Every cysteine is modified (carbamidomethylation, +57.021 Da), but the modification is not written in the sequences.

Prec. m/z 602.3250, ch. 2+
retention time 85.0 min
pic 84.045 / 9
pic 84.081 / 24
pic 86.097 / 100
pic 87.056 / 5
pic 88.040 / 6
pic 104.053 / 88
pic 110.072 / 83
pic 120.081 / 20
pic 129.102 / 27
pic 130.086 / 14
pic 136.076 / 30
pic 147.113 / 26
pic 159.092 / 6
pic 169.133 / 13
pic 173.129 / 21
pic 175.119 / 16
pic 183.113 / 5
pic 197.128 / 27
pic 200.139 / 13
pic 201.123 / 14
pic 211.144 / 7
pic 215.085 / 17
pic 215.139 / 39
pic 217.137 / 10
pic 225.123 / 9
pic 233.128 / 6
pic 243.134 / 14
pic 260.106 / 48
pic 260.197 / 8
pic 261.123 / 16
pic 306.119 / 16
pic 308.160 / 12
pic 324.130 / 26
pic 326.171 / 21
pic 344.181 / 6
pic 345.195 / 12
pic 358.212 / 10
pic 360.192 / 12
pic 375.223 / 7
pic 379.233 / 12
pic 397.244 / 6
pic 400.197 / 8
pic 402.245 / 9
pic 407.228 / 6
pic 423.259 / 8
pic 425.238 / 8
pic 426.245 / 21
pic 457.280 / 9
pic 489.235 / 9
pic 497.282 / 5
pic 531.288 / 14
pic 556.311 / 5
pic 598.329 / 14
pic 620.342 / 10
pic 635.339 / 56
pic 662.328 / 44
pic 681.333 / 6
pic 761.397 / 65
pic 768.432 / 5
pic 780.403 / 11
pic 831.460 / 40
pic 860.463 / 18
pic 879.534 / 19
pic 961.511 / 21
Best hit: ELTVVMENLR (0.99)
Elemental formula: C51H90N14O17S
Calculated monoisotopic mass: 1202.6329 Da
Precursor error: +2.1 ppm
Bonds covered: 7 of 9
Source protein: Adipocyte plasma membrane-associated protein (apmap, A0A8C4H7L1)
Taxon: Dicentrarchus labrax
Precursor neutral mass: 1202.635 Da
Labelled peaks: 84.045 imm. E-H2O; 86.097 imm. L/I; 87.056 imm. N; 104.053 imm. M; 175.119 y1; 215.139 a2; 225.123 b2-H2O; 243.134 b2; 326.171 b3-H2O; 344.181 b3; 402.245 y3; 425.238 b4-H2O; 531.288 y4; 662.328 y5; 761.397 y6; 860.463 y7; 961.511 y8

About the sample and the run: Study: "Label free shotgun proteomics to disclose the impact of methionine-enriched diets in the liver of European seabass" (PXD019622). Material from Dicentrarchus labrax was analysed. Conditions of this sample: material: liver; time: 85 days of feeding. Digestion was done with trypsin. Tandem mass spectra were obtained on Q Exactive.